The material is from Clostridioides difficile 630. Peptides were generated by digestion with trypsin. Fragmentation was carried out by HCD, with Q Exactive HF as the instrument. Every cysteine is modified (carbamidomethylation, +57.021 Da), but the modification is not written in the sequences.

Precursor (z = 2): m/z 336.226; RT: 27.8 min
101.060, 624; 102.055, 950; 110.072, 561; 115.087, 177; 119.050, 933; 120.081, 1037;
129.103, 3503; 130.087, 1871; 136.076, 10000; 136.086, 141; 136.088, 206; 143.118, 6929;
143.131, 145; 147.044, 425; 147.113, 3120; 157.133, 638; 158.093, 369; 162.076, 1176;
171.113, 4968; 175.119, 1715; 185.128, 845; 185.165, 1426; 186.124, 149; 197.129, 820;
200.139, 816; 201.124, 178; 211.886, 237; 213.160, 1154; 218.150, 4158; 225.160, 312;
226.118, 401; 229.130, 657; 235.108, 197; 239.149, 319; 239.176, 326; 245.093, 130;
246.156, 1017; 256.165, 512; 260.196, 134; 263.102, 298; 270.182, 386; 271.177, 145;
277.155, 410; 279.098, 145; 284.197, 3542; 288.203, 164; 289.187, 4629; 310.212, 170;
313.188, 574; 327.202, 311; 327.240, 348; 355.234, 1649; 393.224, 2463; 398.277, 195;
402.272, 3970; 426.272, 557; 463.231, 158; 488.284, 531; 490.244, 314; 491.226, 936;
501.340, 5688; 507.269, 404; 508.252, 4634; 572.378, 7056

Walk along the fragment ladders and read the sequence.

Precursor: m/z 336.226; charge: 2+; neutral mass: 670.437 Da.

y-ion series, C-terminus onward, starting at 19.018 (water plus a proton):
y1 147.113: +128.095 = K
y2 218.150: +71.037 = A
y3 289.187: +71.037 = A
y4 402.272: +113.085 = L/I
y5 501.340: +99.068 = V
y6 572.378: +71.038 = A
MH+ exceeds the last y ion by 99.07, corresponding to V

The b ladder begins at 1.007 (a proton) and is read from the N-terminus:
b2 171.113: +170.106 = a gap that fits A + V, or G + L/I (order open)
b3 270.182: +99.069 = V

The matched sequence, VAVLAAK, has a theoretical mass of 670.438 Da. Caveat: nothing in these steps tells L from I.

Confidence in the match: 0.99
Matched peaks: 129.103: y1-H2O, 130.087: y1-NH3, 143.118: a2, 147.113: y1, 157.133: internal LA-CO, 171.113: b2, 185.128: internal LA, 185.165: internal VL-CO, 200.139: y2-H2O, 201.124: y2-NH3, 213.160: internal VL, 218.150: y2, 256.165: internal LAA, 270.182: b3, 271.177: y3-H2O, 284.197: internal AVL, 289.187: y3, 355.234: internal AVLA, 402.272: y4, 501.340: y5, 572.378: y6